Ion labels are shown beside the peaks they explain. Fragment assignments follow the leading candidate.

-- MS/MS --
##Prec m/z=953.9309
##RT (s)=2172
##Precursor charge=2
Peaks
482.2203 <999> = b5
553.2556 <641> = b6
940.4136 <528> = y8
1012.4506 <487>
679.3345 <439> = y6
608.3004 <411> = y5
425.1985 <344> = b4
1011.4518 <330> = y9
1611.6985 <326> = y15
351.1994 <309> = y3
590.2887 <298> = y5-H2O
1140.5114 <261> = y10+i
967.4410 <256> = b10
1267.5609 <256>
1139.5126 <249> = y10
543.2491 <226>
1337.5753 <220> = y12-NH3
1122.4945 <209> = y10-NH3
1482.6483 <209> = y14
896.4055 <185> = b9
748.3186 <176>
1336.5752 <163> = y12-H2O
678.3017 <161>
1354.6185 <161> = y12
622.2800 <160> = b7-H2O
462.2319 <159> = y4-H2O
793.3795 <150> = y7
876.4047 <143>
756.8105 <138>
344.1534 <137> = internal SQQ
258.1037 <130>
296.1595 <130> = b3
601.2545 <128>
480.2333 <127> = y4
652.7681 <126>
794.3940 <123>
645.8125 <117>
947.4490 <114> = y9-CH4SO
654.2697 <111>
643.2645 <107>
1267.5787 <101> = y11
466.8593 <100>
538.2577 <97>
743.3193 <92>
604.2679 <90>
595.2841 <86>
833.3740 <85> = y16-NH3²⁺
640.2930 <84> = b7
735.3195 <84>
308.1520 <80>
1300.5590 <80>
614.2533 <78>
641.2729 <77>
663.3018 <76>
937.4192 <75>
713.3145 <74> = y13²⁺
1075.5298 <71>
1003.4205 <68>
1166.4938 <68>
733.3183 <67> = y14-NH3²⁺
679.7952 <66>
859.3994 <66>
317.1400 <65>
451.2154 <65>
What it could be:
1) [-17.0265]-QLAEGASQQAM[+15.9949]NAQEGFK (near certain, 99%)
Chemical formula: C79H123N23O30S; Intensity explained: 67%; Bond coverage: 13 of 17; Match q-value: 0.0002; Species: Mus musculus; Neutral mass: 1905.847 Da; Residues the ladder does not order: Q1-A3, G16-K18

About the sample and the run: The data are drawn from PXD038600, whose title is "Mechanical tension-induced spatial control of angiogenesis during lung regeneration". Sample from Mus musculus. Conditions of this sample: strain: C57BL/6; material: lung; extract: extracellular matrix. Proteolysis was carried out with trypsin. Instrument of acquisition: Q Exactive HF.